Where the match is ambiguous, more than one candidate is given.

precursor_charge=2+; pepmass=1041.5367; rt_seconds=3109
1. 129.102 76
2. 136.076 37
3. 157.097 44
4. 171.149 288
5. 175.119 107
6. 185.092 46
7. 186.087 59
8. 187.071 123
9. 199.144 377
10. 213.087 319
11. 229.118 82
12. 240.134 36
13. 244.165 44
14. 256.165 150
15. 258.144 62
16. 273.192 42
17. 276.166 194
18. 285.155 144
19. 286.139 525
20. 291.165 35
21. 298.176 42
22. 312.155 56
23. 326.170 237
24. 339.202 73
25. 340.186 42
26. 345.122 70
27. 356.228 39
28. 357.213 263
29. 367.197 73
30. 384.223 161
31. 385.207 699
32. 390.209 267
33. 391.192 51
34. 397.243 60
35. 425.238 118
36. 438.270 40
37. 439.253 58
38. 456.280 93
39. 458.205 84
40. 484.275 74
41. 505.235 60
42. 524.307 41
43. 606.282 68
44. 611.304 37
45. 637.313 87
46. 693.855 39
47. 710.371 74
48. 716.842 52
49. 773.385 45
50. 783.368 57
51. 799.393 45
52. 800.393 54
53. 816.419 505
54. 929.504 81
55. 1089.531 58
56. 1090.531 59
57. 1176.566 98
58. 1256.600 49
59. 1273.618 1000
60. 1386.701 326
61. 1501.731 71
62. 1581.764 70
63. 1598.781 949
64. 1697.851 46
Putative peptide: VVGQ(+0.98)VPDLPSC(+57.02)LPLTDNTR
Probability: 70%
Alternatives: VVGQVPDLPSC(+57.02)LPLTDNTR via the M+1 peak (prob. 20%)
Organism: Homo sapiens | Observed mass: 2081.059 Da
Interpreted peaks (top candidate): 175.119 (y1 +R), 276.166 (y2 +T), 390.209 (y3 +N), 505.235 (y4 +D), 606.282 (y5 +T), 816.419 (y7 +PL), 929.504 (y8 +L), 1089.531 (y9 +C(+57.02)), 1176.566 (y10 +S), 1273.618 (y11 +P), 637.313 (y11(2+)), 1386.701 (y12 +L), 693.855 (y12(2+)), 1501.731 (y13 +D), 1598.781 (y14 +P), 1697.851 (y15 +V), 199.144 (b2 +VV), 256.165 (b3 +G), 385.207 (b4 +Q(+0.98)), 484.275 (b5 +V), 799.393 (y7-NH3), 1256.600 (y11-NH3), 1581.764 (y14-NH3), 367.197 (b4-H2O), 171.149 (a2), 357.213 (a4), 456.280 (a5), 129.102 (internal-VG-CO), 157.097 (internal-VG), 185.092 (internal-PS), 187.071 (internal-GQ(+0.98)), 213.087 (internal-PD), 229.118 (internal-Q(+0.98)V), 286.139 (internal-VGQ(+0.98)), 298.176 (internal-LPS), 312.155 (internal-VPD), 326.170 (internal-Q(+0.98)VP), 345.122 (internal-PSC(+57.02)), 425.238 (internal-VPDL), 458.205 (internal-LPSC(+57.02)), 1090.531 (y9 iso1)

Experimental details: Taxon: Homo sapiens. Recorded for this sample: clinical group: histologically normal; time: fetal; material: heart; extract: basic reversed-phase peptide fractionation; method: basic reversed-phase fractionation, LTQ Orbitrap Elite; fraction: 13. Protein cleavage by trypsin. Fragmented using HCD.